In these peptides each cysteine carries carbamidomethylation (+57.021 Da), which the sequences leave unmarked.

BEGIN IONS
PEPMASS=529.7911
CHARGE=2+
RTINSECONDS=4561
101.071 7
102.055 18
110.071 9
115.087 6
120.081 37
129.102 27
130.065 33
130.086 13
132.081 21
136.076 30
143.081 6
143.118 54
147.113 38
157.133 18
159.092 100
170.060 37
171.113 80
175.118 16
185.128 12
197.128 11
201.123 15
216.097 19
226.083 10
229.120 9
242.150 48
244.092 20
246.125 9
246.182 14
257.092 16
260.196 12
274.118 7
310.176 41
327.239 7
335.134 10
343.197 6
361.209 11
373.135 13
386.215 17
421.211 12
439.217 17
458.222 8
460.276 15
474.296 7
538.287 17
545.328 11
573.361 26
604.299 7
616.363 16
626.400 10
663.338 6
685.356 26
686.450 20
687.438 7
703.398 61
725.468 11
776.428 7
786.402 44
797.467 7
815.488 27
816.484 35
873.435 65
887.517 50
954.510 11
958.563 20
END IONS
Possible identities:
1. NEEILAELK, 99%
Mods: none; Molecular formula: C46H79N11O17; Precursor mass error: +2.0 ppm; Explained intensity: 18%; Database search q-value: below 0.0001
Interpreted peaks:
102.055 imm(E)
129.102 y1-H2O
130.086 y1-NH3
147.113 y1
216.097 a2
226.083 b2-H2O
244.092 b2
260.196 y2
373.135 b3
460.276 y4
573.361 y5
686.450 y6
815.488 y7
Probable second peptide in the scan: VAALSAAIDVK (2+, m/z 529.32): b2 171.113, b3 242.150, y2 246.182, y3 361.209, y5 545.328, y6 616.363, y7 703.398, y8 816.484, y9 887.517

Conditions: Digestion protease: trypsin. The peptide ions were fragmented by HCD; the mass spectrometer was Orbitrap Exploris 480.